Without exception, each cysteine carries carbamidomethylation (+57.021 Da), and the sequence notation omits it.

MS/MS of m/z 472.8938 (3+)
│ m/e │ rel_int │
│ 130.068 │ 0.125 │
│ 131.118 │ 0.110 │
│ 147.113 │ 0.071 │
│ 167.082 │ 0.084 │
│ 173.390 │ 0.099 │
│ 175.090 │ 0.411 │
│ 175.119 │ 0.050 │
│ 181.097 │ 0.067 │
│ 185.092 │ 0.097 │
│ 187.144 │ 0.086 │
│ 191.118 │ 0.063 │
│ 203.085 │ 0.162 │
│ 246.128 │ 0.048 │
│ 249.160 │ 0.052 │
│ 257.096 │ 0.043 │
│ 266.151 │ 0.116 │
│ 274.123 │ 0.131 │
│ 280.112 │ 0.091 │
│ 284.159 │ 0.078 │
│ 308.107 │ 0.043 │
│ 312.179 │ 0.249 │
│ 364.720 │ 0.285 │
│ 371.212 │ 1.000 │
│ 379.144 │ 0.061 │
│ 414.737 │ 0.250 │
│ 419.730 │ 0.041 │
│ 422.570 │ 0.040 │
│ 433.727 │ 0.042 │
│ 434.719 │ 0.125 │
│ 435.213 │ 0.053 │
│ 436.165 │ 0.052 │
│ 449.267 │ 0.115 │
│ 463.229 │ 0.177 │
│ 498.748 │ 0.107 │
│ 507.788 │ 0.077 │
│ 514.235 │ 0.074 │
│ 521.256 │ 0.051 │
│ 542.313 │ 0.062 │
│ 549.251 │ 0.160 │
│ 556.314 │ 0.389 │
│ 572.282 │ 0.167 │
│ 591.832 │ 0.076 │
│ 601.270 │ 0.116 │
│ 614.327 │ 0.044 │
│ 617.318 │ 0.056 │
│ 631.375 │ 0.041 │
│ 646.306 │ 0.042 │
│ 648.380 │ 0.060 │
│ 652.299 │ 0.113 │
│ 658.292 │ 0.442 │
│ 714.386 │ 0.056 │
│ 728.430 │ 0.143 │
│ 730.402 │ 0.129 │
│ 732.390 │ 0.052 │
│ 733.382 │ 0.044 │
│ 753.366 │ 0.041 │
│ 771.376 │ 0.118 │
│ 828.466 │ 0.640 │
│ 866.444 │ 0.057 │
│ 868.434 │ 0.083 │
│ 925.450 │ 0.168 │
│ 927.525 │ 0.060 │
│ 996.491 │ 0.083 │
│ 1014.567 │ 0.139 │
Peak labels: {"175.119": "y1", "312.179": "y2", "514.235": "y4", "601.270": "y5", "658.292": "y6", "771.376": "y7", "868.434": "y8", "434.719": "y8++", "925.450": "y9", "463.229": "y9++", "996.491": "y10", "498.748": "y10++", "572.282": "y11++", "652.299": "y12++", "274.123": "b2", "549.251": "b5", "646.306": "b6", "753.366": "y7-H2O", "246.128": "a2", "521.256": "a5", "379.144": "int CFA", "436.165": "int CFAG"}
Proposed peptide: ICFAGPLGSSDHR, probability 99%
Modified residues: only the fixed ones | Calculated monoisotopic mass: 1415.6616 Da | Intensity explained: 32% | Backbone bonds with an ion: 11 of 12 | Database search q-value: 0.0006 | Organism: Ferrimicrobium acidiphilum | Termini: one end was not made by the enzyme

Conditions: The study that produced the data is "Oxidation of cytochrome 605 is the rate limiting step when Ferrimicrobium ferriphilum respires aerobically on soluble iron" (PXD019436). The analysed material came from Ferrimicrobium acidiphilum DSM 19497. Recorded for this sample: run type: fraction series; strain: DSM 19497; material: cells; fraction: basic reverse phase fraction 11. Digestion was done with trypsin. Setup: Orbitrap Fusion, HCD.